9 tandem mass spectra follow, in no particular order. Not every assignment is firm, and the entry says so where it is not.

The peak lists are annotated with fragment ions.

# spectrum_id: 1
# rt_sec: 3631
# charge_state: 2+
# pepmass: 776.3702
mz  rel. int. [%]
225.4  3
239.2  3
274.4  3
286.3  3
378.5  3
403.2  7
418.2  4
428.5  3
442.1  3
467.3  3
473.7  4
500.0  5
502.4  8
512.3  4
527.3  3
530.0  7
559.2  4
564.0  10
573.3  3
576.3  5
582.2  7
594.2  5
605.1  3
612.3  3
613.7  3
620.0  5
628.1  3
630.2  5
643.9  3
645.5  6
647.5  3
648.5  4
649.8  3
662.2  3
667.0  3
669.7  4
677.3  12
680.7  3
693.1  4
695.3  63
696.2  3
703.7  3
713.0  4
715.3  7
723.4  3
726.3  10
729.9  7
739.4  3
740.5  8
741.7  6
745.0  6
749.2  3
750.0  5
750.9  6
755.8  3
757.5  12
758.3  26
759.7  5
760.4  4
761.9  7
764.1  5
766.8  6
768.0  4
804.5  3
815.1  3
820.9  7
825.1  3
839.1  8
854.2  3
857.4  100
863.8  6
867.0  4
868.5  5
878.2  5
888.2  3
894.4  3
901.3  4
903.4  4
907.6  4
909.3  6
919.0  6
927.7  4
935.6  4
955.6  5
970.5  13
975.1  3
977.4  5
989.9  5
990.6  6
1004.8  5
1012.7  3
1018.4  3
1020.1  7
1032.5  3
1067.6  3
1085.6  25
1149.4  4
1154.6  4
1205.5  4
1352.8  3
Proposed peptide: unknown

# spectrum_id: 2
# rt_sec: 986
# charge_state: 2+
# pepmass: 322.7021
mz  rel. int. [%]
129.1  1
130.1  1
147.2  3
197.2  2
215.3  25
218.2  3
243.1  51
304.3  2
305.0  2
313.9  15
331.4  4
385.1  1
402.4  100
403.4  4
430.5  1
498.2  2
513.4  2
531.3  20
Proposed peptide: unassigned

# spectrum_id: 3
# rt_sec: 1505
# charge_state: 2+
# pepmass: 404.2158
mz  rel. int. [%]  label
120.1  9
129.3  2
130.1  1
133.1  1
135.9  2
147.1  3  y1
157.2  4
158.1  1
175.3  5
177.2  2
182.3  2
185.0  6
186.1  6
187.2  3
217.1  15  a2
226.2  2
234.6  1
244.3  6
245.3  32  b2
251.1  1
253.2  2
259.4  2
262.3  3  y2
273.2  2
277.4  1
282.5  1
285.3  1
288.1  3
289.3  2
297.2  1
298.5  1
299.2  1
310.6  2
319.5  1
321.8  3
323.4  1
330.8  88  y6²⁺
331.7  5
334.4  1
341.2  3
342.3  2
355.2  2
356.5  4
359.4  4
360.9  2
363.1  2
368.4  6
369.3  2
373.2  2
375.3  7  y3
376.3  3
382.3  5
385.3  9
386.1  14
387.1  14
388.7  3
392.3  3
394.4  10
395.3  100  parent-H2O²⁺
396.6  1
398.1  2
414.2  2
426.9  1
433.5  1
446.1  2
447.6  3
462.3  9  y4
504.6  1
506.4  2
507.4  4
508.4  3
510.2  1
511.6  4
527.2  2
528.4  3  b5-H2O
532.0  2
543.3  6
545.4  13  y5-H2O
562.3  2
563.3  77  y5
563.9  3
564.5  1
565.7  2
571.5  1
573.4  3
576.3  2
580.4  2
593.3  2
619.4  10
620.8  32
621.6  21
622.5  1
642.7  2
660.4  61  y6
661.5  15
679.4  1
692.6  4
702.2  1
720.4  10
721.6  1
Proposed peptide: FPTSLDK
Estimated probability: 0.90
Modifications: none

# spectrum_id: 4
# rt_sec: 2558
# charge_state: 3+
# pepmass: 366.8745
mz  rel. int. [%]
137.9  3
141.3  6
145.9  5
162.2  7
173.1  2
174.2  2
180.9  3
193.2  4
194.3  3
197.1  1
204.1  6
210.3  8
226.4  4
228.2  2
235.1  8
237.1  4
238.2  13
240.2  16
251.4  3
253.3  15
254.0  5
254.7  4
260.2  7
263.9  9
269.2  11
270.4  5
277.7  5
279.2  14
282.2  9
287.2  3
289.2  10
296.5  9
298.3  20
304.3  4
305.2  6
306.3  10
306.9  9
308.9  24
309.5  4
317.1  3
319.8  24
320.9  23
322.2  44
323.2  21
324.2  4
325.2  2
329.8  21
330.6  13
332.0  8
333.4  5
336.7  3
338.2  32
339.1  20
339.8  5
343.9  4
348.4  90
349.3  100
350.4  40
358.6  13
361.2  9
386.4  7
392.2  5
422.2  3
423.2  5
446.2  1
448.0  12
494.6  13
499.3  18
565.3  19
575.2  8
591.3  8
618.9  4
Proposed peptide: no confident match

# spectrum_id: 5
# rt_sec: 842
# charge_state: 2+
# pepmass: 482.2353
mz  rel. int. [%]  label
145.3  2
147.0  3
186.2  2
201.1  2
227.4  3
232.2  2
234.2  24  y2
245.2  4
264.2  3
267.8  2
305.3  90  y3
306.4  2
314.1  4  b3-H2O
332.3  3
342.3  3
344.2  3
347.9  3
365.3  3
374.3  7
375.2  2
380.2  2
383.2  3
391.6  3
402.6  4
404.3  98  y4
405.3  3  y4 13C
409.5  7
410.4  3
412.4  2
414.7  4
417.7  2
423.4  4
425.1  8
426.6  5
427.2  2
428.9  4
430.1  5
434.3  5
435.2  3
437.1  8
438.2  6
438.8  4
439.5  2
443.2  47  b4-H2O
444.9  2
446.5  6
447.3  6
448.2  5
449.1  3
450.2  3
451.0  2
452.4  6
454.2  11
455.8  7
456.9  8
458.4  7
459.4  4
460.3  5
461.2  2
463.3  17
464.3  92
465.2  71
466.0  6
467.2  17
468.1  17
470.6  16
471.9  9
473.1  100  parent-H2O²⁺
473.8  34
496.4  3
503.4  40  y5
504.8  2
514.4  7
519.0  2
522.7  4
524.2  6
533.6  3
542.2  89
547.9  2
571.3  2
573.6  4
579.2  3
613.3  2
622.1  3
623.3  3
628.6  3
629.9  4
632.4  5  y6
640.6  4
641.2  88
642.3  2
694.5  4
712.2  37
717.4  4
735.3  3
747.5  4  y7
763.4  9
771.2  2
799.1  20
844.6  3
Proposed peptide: ESDEVVASK
Estimated probability: 0.99
Modifications: none

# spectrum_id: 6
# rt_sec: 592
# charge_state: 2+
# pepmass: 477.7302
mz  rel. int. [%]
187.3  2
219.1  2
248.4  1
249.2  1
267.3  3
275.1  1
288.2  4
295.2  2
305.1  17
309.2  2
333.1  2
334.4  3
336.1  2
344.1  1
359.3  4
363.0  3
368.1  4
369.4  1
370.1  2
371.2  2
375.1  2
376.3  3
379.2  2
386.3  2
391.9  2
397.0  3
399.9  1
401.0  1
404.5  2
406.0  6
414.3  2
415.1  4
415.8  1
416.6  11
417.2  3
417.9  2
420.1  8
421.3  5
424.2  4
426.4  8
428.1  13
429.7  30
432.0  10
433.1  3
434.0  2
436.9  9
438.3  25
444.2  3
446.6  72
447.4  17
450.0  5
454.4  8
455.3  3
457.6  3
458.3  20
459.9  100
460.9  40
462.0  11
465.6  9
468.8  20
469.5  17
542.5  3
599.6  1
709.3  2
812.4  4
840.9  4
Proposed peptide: none found

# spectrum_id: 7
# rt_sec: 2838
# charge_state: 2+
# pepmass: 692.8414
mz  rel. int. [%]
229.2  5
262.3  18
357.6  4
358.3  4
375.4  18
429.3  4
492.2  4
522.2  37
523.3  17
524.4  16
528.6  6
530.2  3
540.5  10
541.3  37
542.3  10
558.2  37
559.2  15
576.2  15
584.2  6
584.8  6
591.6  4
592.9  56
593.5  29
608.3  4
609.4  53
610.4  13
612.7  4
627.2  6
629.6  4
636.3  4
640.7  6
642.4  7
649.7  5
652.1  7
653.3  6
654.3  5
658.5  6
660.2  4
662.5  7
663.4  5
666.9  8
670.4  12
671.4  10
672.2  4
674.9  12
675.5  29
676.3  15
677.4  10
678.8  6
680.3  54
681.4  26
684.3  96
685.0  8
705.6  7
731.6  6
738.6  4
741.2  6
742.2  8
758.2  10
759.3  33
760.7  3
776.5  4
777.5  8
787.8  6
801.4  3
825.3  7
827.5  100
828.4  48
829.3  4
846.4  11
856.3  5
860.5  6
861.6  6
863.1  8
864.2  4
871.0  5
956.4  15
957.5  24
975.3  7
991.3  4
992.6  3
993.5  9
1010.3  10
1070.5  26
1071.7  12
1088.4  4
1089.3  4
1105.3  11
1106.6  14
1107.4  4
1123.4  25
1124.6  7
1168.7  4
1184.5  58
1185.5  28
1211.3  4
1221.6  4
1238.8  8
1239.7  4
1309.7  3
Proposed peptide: unknown

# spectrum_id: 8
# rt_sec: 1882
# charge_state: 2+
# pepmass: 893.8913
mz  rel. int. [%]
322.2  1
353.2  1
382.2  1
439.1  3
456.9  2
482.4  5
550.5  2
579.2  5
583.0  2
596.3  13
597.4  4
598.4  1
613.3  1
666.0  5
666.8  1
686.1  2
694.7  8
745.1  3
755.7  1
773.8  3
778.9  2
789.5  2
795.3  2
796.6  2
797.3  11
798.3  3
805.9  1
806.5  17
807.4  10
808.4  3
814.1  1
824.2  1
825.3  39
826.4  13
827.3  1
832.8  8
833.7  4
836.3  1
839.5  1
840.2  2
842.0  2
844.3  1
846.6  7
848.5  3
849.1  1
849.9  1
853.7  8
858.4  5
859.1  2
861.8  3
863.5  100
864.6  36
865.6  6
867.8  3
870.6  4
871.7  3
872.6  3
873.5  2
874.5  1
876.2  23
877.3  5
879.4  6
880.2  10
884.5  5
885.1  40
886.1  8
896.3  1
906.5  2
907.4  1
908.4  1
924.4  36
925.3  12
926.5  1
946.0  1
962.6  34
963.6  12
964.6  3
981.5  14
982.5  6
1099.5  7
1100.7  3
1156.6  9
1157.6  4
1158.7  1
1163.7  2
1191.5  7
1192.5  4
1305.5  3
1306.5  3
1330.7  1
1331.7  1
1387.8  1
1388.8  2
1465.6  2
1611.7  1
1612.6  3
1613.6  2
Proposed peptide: no peptide assigned

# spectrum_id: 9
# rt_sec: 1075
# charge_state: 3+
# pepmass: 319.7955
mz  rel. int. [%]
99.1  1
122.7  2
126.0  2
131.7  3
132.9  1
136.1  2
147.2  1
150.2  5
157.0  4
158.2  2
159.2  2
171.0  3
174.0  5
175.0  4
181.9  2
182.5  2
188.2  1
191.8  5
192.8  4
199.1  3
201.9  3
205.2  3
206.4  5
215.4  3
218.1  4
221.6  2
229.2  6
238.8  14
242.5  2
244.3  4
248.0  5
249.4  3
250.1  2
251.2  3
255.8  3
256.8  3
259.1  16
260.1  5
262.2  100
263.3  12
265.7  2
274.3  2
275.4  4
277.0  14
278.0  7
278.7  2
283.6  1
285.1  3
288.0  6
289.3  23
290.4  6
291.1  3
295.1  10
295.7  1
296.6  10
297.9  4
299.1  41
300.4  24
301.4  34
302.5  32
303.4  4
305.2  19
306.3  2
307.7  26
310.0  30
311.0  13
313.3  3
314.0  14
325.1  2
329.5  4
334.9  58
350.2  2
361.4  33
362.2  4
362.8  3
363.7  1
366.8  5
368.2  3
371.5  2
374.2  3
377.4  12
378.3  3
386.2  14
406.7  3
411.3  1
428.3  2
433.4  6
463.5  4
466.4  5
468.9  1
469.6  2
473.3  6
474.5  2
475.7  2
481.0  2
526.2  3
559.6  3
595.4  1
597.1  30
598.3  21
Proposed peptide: not identified

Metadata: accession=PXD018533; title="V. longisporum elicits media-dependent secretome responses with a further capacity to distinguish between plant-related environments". In terms of species, the sample is from Verticillium longisporum. Experimental condition: strain: Vl43; material: culture supernatant (exoproteome); medium: simulated xylem medium; time: 4 days in test medium after 4 days pre-culture. The proteins had been digested by trypsin. Acquired on LTQ Orbitrap Velos with CID. Fragment tolerance: 0.5 m/z.